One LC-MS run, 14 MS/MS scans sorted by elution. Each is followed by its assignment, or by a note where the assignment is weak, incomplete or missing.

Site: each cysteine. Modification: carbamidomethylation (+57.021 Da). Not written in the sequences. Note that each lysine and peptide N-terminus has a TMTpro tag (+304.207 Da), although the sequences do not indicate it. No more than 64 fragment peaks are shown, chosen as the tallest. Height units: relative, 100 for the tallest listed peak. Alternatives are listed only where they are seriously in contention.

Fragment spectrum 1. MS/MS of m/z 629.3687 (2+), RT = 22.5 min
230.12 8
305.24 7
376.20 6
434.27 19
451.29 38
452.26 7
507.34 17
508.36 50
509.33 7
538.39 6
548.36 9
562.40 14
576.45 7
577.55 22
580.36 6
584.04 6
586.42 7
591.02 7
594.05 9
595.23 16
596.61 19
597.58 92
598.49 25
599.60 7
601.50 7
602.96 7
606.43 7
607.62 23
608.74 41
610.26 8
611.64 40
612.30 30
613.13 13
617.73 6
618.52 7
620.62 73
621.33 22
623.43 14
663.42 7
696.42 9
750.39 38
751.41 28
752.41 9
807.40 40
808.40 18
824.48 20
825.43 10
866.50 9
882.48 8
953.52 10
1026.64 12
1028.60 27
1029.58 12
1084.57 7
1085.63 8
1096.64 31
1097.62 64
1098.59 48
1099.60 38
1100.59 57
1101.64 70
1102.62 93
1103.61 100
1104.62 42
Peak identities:
m/z 451.29: y1 +K
m/z 508.36: y2 +G
m/z 751.41: y5 +SGV
m/z 376.20: y5^2+
m/z 507.34: b2 +DS
m/z 750.39: b5 +SGV
m/z 807.40: b6 +G
m/z 434.27: y1-NH3
m/z 620.62: p-H2O^2+
m/z 621.33: p-NH3^2+
m/z 452.26: y1 M+1
m/z 509.33: y2 M+1
m/z 752.41: y5 M+1
m/z 808.40: b6 M+1
Hits:
#1 DSSGVGK (confidence 60%)

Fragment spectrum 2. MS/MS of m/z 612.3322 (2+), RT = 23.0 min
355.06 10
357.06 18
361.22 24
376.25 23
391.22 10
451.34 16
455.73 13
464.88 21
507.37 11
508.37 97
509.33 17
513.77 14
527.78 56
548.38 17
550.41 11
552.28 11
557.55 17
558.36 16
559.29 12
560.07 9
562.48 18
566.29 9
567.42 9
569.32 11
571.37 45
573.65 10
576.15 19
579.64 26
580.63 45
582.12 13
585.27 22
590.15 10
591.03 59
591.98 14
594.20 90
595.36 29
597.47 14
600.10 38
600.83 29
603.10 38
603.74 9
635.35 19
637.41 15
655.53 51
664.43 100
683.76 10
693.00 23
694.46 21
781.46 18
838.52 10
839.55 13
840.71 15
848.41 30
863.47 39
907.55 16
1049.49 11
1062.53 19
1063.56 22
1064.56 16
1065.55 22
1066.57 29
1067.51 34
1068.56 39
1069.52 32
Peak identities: none made
Hits: unknown

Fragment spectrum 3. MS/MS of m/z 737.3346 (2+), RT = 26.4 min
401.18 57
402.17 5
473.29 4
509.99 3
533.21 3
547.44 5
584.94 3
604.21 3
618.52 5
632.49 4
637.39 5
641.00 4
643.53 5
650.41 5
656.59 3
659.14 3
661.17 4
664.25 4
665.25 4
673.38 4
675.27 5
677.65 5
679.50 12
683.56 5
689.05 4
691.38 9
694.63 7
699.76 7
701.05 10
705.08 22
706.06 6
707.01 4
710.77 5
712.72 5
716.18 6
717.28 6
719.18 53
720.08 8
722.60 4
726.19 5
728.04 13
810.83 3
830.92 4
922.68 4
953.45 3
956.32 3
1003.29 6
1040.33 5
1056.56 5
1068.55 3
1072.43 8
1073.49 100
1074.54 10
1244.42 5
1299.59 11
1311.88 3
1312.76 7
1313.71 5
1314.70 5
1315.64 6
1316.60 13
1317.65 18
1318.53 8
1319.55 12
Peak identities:
m/z 401.18: y3 +PER
m/z 679.50: y5 +YD
m/z 953.45: y7 +NC
m/z 1040.33: y8 +S
m/z 1073.49: b6
m/z 1299.59: b8 +PE
m/z 1056.56: b6-NH3
m/z 728.04: p-H2O^2+
m/z 402.17: y3 M+1
m/z 1074.54: b6 M+1
Hits:
#1 ESNCYDPER (confidence 55%)

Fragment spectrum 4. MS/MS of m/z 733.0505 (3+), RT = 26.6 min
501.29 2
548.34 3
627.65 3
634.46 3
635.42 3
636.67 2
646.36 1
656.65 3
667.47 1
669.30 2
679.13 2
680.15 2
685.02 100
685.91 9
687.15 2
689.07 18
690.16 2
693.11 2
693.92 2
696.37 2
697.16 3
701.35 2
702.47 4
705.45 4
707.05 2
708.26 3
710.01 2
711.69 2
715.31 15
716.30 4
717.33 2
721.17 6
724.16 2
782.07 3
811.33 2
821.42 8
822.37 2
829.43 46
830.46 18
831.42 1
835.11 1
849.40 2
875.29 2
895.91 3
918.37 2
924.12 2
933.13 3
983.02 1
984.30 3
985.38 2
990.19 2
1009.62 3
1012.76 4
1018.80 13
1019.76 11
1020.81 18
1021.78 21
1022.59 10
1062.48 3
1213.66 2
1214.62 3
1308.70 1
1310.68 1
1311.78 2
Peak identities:
m/z 829.43: y9
m/z 689.07: y11^2+ +KD
m/z 782.07: y13^2+ +AD
m/z 821.42: b6
m/z 685.02: b8^2+ +KD
m/z 933.13: b14^2+
m/z 715.31: y8-NH3
m/z 716.30: y8-NH3 M+1
m/z 822.37: b6 M+1
m/z 830.46: y9 M+1
Hits:
#1 GSGEADKDPSGSPASAR (confidence 90%)
Intensity explained: 54%

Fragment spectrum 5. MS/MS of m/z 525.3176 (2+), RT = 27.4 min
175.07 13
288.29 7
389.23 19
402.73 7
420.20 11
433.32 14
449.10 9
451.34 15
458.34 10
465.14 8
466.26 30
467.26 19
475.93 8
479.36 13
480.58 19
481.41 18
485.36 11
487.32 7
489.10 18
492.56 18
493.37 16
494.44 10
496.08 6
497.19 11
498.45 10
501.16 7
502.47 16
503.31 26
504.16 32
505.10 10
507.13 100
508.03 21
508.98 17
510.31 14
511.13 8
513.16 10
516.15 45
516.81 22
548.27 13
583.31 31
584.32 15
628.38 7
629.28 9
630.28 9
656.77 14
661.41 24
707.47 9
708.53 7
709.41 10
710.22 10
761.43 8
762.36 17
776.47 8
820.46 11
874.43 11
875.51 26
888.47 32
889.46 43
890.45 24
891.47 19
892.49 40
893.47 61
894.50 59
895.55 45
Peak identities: none made
Hits: no peptide assigned

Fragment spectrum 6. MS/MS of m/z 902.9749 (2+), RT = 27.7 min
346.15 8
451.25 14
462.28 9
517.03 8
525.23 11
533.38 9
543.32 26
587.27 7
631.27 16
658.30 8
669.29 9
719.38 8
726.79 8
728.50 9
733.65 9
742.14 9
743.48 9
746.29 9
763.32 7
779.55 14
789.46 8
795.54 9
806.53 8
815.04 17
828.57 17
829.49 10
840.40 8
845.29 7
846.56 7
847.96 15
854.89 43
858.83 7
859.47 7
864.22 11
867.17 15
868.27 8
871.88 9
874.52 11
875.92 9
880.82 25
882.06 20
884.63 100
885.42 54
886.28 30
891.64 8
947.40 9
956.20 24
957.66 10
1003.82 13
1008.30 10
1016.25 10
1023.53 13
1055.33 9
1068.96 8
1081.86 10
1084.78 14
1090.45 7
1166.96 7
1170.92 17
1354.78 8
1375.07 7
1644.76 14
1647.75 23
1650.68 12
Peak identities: none made
Hits: unassigned

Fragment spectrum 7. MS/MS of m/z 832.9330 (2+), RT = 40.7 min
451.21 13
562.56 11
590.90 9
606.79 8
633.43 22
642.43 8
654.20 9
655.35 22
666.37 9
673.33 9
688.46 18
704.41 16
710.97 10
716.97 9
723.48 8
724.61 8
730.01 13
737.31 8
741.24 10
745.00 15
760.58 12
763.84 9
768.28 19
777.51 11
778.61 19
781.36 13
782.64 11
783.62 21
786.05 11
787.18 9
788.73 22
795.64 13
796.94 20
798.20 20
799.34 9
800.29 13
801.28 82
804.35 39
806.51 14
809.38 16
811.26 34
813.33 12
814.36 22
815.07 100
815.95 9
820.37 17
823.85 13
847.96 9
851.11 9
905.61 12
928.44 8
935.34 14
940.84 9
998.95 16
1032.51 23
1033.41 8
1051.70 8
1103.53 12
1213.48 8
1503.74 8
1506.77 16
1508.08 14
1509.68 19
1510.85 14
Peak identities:
m/z 935.34: y9
m/z 1032.51: y10 +P
m/z 1103.53: y11 +A
m/z 562.56: b3 +EGA
m/z 633.43: b4 +A
m/z 801.28: b6 +PA
m/z 704.41: y6-H2O
m/z 1213.48: y13-H2O
m/z 823.85: p-H2O^2+
m/z 1033.41: y10 M+1
Hits:
#1 EGAAPAAAPSFSER (confidence 25%)

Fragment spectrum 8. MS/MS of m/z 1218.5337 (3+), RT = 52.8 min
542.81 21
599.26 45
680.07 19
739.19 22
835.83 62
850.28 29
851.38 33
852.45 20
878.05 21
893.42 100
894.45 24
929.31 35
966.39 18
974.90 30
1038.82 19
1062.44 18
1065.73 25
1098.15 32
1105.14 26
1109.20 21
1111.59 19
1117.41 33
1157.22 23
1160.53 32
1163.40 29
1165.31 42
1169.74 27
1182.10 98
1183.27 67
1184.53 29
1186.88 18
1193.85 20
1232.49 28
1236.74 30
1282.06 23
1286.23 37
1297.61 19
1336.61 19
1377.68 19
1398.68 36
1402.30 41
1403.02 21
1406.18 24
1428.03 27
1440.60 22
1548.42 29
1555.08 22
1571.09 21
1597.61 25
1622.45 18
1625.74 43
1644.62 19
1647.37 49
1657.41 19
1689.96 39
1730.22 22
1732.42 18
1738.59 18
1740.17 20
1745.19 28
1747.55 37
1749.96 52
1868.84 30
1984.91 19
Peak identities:
m/z 851.38: y7
m/z 966.39: y8 +D
m/z 1868.84: y16
m/z 1286.23: y23^2+
m/z 599.26: b5^2+
m/z 1440.60: b8 +GGE
m/z 835.83: b10^2+ +DD
m/z 893.42: b11^2+ +D
m/z 929.31: b12^2+ +A
m/z 1402.30: b20^2+
m/z 1548.42: b22^2+ +EY
m/z 1689.96: b25^2+ +GPE
m/z 1740.17: b26^2+ +T
Hits:
#1 DKDDDGGEDDDANCNLICGDEYGPETR (confidence 98%)
Intensity explained: 26%

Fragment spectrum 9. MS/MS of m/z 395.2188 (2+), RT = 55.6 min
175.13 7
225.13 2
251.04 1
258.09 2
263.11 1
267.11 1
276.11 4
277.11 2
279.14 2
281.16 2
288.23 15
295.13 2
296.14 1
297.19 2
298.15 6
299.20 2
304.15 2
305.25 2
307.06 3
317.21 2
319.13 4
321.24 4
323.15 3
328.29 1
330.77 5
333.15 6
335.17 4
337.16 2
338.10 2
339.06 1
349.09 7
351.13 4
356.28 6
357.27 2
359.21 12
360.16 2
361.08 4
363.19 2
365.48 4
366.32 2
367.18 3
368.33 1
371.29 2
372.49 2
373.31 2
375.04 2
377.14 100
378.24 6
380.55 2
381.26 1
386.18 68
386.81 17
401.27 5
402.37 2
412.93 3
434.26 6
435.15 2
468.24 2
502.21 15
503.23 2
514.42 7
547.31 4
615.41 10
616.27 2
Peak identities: none made
Hits: unassigned

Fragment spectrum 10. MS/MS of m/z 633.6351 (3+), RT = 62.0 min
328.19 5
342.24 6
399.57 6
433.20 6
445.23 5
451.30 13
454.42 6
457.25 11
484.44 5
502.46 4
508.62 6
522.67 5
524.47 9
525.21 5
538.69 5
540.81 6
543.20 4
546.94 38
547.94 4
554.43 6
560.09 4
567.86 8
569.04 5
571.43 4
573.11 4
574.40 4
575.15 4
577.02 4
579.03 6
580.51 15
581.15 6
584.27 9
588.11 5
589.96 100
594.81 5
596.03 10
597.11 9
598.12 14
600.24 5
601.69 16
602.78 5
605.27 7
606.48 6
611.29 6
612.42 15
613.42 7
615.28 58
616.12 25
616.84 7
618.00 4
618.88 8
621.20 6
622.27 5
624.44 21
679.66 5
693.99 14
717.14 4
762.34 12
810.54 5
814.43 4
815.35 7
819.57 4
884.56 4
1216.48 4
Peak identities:
m/z 1216.48: y9
m/z 433.20: b1 +Q
m/z 457.25: b5^2+
m/z 612.42: b7^2+ +YF
m/z 693.99: b8^2+ +Y
m/z 762.34: b9^2+ +H
m/z 546.94: b10^3+ +D
m/z 884.56: b11^2+ +E
m/z 589.96: b11^3+
Hits:
#1 QLHDDYFYHDEL (confidence 90%)
Intensity explained: 32%

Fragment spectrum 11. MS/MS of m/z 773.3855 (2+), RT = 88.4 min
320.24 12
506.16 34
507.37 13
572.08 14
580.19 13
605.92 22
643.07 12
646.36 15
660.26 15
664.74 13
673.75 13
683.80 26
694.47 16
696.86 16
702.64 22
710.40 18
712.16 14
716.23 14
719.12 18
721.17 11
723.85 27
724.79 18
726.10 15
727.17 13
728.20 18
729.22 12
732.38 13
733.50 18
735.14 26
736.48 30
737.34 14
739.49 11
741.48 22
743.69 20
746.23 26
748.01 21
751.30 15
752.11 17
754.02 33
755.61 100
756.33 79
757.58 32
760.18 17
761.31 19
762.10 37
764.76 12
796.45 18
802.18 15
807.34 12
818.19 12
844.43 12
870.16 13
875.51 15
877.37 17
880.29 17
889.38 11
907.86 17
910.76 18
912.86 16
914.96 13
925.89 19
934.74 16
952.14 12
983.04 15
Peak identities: none made
Hits: none found

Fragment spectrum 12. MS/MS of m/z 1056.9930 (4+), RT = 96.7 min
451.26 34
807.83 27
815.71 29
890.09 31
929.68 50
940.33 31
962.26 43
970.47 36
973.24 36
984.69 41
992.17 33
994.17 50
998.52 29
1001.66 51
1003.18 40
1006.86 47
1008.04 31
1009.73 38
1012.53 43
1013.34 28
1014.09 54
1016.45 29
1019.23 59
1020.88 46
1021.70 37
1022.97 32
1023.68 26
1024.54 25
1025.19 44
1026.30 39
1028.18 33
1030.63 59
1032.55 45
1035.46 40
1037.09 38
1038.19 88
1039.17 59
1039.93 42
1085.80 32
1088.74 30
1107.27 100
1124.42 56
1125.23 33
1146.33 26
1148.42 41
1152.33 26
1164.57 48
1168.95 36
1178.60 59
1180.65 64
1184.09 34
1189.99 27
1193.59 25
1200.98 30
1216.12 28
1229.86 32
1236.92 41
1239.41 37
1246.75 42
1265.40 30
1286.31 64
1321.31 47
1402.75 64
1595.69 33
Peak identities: none made
Hits: no peptide assigned

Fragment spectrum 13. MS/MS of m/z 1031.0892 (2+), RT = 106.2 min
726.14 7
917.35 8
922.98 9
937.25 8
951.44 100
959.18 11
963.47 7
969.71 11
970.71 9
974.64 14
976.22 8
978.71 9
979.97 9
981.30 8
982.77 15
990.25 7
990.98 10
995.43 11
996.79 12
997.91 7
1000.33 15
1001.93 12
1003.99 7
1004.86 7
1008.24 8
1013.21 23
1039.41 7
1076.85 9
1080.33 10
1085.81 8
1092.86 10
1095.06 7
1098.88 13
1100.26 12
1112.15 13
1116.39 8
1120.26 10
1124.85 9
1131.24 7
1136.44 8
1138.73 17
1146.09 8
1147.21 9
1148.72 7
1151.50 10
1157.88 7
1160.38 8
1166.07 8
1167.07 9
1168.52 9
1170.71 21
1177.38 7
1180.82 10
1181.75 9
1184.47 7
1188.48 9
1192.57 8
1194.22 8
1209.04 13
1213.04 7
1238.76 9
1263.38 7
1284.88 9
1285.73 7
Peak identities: none made
Hits: no confident match

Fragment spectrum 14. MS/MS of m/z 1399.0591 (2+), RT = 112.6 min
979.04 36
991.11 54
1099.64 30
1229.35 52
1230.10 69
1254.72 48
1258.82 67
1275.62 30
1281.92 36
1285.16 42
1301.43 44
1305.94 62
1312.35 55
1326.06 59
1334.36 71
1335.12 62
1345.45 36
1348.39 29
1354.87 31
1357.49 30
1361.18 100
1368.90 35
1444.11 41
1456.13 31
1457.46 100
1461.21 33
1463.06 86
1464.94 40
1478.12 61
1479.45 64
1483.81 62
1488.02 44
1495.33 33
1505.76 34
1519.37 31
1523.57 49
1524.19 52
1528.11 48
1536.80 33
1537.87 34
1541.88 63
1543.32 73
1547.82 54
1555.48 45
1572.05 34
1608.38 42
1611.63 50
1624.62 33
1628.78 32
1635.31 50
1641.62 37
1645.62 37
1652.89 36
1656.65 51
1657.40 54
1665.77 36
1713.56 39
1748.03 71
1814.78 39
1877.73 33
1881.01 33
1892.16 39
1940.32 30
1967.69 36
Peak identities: none made
Hits: no confident match

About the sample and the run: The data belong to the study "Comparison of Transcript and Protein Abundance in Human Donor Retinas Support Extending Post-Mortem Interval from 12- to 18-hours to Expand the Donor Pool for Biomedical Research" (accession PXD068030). The sample analysed here came from Homo sapiens. Conditions of this sample: material: retina (macular punch inferior to fovea); mixed in multiplex: post-mortem interval 12 h and 18 h, 7 donors; fraction: high pH fraction 17% acetonitrile. Protease: trypsin. Instrument and fragmentation method: Orbitrap Eclipse, CID. Fragments were measured at unit resolution, so match them within 0.5 m/z.